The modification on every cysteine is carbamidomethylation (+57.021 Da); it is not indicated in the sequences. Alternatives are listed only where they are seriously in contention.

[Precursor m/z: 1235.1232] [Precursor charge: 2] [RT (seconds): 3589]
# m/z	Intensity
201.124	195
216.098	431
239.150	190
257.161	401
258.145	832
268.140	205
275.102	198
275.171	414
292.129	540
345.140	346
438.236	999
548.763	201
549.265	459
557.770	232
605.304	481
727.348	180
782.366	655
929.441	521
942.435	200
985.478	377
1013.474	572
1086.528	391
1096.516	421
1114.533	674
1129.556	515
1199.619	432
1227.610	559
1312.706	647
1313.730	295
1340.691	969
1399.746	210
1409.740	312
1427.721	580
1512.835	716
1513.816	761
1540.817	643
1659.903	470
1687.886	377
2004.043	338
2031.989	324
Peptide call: (pyro)-QRFPSQSQATLLSIFSQEYQK
Conf.: 99%
Close rivals: none close
Modified residues: cyclisation to pyroglutamate on the N-terminus | Formula: C111H169N29O35 | Explained intensity: 83% | Bonds covered: 12 of 20 | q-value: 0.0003 | Protein: CDAN1-interacting nuclease 1 (CDIN1, Q9Y2V0) | Residues: 30-50 | Taxon: Homo sapiens | Residues whose order the peaks leave open: Q1-R2, F3-Q6, S7-Q8, S16-E18, Q20-K21
Annotation:
- y3+, 438.236
- b12+, 1340.691
- y2-NH3+, 258.145
- b10+, 1114.533
- y6+, 782.366
- a12+, 1312.706
- b14+, 1540.817
- b13+, 1427.721
- b9+, 1013.474
- b11+, 1227.610
- int(YQ), 292.129
- y7+, 929.441
- y9+, 1129.556
- b11-H2O++, 605.304
- y4-H2O+, 549.265
- a11+, 1199.619
- int(SQ), 216.098
- b10-H2O+, 1096.516
- y2+, 275.171
- y2-H2O+, 257.161
- a10+, 1086.528
- a9+, 985.478
- b15+, 1687.886
- int(SQE), 345.140
- b18+, 2031.989
- b13-H2O+, 1409.740
- b10++, 557.770
- b2+, 268.140
- b10-H2O++, 548.763
- b8+, 942.435
- int(LS), 201.124
- b6+, 727.348

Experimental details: The sample was obtained from Homo sapiens. Experimental condition: strain: HUDEP-2. Peptides were produced with trypsin as the protease. The instrument was Q Exactive, and the fragmentation method was HCD.